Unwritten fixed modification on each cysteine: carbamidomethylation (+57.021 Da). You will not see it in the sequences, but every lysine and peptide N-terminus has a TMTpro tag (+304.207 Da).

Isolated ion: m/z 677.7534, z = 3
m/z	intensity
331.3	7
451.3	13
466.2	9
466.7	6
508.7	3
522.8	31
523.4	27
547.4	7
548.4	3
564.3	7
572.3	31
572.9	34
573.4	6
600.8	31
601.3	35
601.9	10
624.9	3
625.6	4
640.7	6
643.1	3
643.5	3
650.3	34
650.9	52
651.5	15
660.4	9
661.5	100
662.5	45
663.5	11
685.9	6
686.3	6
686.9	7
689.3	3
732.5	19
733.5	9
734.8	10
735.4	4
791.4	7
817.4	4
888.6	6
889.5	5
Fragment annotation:
331.3  y3^2
451.3  y1
466.2  b6^2
522.8  b7^2
547.4  y2-NH3
548.4  y2-NH3 13C
564.3  y2
572.3  b8^2 or b3-H2O
601.3  b9^2
643.5  y3-H2O
650.3  b10^2
661.5  y3
662.5  y3 13C
685.9  b11^2
689.3  b4
732.5  y4
733.5  y4 13C
734.8  b12^2
817.4  b5
888.6  y6
889.5  y6 13C
Interpretation: DVAVQNLVGVAPLK - near certain
Modified residues: only the fixed ones
Formula: C80[13C]14H161N19[15N]4O25
Calculated mass: 2030.2385 Da
Mass error: -0.1 ppm
Backbone bonds with an ion: 10 of 13
Measured neutral mass: 2030.238 Da

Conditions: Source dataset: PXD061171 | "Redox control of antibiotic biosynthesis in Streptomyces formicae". The sample is from Streptomyces formicae. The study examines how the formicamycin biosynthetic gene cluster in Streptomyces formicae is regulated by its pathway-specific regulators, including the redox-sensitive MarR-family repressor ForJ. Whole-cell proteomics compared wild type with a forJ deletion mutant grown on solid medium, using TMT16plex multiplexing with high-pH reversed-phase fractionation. The sample: material: whole-cell biomass; medium: SFM agar; time: 5 days growth. Digested with trypsin. How were the spectra acquired? On Orbitrap Eclipse, using CID. Low-resolution MS/MS; allow 0.5 m/z on fragment masses.